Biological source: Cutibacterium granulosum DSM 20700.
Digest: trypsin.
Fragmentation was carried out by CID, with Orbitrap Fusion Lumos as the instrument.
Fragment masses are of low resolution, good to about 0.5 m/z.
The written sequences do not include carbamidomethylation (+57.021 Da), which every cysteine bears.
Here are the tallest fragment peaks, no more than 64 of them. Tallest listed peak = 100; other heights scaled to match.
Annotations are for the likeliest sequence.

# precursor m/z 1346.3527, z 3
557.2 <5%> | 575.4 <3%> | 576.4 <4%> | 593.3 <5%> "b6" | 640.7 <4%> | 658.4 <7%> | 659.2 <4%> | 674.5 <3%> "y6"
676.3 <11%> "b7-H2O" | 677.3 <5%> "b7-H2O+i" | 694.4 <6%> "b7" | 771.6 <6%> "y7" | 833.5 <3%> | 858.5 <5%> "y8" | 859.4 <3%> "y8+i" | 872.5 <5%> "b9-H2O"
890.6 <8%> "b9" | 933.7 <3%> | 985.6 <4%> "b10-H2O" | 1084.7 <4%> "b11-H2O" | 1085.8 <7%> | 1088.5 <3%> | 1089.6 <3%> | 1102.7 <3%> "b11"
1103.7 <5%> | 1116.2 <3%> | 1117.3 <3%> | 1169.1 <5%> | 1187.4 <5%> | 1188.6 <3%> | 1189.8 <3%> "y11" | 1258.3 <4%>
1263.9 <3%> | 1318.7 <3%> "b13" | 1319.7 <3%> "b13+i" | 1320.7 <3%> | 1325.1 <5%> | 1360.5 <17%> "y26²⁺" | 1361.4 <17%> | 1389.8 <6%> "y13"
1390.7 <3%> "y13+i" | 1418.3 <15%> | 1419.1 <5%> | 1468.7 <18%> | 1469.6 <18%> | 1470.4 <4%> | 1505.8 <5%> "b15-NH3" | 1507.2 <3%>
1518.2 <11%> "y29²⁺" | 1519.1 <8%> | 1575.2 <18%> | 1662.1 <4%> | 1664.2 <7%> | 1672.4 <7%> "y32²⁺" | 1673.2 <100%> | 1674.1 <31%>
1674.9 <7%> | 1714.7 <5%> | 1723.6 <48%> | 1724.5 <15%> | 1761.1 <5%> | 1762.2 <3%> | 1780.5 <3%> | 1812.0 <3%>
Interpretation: AGYSTITPVLVTN[Deamidated]GFAFTTVEGHPADTVTTESPVISVTR, 75%
Neutral mass: 4036.036 Da